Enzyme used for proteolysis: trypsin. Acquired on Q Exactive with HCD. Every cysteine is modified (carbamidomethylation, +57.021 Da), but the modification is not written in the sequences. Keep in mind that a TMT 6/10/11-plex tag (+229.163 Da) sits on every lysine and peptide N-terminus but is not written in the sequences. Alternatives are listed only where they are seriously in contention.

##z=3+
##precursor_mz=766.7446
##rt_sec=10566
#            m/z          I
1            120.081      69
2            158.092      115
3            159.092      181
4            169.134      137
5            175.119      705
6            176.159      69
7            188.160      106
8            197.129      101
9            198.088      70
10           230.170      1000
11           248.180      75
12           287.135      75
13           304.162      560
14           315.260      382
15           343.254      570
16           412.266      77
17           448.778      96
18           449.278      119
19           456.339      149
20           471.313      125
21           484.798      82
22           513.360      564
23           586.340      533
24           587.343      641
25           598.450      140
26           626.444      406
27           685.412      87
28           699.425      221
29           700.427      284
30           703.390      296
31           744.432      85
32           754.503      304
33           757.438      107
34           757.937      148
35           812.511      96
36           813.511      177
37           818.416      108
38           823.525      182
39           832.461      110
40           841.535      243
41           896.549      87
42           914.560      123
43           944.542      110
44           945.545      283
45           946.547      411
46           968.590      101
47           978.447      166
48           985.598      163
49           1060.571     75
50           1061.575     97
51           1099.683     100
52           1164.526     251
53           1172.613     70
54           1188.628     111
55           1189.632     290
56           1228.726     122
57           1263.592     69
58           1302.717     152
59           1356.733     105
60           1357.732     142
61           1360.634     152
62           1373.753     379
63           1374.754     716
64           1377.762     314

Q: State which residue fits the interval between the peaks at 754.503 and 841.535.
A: The spacing comes out at 87.032. That corresponds to serine (S), residue mass 87.032.

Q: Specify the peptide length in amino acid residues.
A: Length: 17 residues.

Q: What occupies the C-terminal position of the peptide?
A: Arginine, R.

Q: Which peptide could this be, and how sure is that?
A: ILGLQSPPVWCDWQTLR
Certainty: firm, 99%
Runners-up: none found

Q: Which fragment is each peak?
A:
- 175.119: y1+
- 703.390: y5+
- 818.416: y6+
- 978.447: y7+
- 1164.526: y8+
- 1263.592: y9+
- 343.254: b1+
- 456.339: b2+
- 513.360: b3+
- 626.444: b4+
- 754.503: b5+
- 841.535: b6+
- 158.092: y1-NH3+
- 823.525: b6-H2O+
- 315.260: a1+
- 598.450: a4+
- 159.092: immonium W
- 230.170: whole tag
Probably co-isolated: LQDIITALEER [z=2] - y2+ 304.162, b2+ 471.313, b3+ 586.340, b4+ 699.425, b5+ 812.511, y8+ 944.542